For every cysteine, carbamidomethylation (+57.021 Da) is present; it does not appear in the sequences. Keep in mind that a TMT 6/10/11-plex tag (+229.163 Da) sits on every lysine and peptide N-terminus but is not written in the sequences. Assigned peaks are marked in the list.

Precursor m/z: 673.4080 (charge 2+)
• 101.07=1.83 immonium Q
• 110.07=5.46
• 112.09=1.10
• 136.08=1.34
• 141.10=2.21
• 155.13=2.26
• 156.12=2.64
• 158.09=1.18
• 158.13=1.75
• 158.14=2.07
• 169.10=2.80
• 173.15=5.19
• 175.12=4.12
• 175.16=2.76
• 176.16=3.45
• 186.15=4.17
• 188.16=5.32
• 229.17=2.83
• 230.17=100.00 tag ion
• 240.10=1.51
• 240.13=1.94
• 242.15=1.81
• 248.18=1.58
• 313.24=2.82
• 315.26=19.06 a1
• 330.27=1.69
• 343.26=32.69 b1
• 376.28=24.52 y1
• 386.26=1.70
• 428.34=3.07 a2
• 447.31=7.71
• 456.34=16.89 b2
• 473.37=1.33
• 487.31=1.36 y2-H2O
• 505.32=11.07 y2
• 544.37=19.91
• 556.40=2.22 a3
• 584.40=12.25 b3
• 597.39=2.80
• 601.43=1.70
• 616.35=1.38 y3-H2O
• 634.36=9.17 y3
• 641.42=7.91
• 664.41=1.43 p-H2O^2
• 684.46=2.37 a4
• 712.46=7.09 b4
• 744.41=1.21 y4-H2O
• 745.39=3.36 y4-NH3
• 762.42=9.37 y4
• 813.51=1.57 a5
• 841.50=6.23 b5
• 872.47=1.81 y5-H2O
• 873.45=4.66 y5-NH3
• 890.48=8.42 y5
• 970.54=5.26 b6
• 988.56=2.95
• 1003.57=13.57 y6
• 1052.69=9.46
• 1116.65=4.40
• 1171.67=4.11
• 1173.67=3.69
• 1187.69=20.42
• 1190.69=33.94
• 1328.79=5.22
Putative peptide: LLQQEEK 99%
Modifications: only the fixed ones
Precursor mass error: -0.3 ppm
Share of listed intensity explained: 61%
Bond coverage: 6 of 6
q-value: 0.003
Source protein: Nucleolar protein 10 (NOL10, Q9BSC4)
Protein positions: 567-573
Organism: Homo sapiens

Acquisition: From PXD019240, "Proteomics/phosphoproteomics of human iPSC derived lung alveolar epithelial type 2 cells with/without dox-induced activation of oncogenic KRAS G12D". Source species: Homo sapiens. The sample: strain: iPSC line with NKX2-1 GFP and SFTPC tdTomato reporters; material: iPSC-derived alveolar epithelial type 2 cells; genotype: doxycycline-inducible KRAS G12D in AAVS1; extract: whole proteome; tmt mix: doxycycline vs vehicle. Protease used: trypsin. The instrument used was Q Exactive HF-X. Where isotope peaks gave a fragment's charge, it was converted to its singly charged m/z.